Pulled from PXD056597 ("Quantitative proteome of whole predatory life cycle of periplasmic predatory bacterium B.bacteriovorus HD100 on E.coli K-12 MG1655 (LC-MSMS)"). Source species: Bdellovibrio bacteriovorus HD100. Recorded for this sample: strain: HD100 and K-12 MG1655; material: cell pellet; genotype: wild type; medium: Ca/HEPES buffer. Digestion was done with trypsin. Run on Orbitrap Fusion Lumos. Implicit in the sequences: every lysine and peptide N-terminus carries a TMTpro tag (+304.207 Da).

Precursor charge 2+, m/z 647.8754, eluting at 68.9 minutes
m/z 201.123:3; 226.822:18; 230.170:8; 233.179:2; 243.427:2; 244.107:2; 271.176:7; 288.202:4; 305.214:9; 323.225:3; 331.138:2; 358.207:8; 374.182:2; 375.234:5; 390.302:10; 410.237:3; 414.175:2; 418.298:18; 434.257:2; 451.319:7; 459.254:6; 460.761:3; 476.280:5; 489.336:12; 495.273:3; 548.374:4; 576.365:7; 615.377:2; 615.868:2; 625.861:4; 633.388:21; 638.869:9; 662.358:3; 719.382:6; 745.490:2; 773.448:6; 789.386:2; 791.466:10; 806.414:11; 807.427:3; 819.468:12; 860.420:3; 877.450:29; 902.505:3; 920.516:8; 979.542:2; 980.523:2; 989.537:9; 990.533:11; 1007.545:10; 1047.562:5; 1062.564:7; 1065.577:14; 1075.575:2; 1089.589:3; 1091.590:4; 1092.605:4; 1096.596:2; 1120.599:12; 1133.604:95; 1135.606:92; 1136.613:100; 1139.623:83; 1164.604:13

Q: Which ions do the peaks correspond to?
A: 271.176 = y(2)-NH3, 288.202 = y(2), 305.214 = intact tag, 331.138 = internal SGW, 358.207 = y(3)-NH3, 375.234 = y(3), 390.302 = a(1), 418.298 = b(1), 459.254 = y(4)-NH3, 476.280 = y(4), 489.336 = b(2), 548.374 = a(3), 576.365 = b(3), 615.377 = b(4)-H2O, 633.388 = b(4), 638.869 = precursor-H2O²⁺, 662.358 = y(5), 719.382 = y(6), 789.386 = y(7)-NH3, 791.466 = a(5), 806.414 = y(7), 819.468 = b(5), 860.420 = y(8)-NH3, 877.450 = y(8), 902.505 = b(6)-H2O, 920.516 = b(6), 989.537 = b(7)-H2O, 1007.545 = b(7)

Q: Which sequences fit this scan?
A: LASGWTSLR (confidence 99%)

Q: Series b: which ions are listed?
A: b1, b2, b3, b4, b5, b6 and b7.

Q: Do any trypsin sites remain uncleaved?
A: No, none.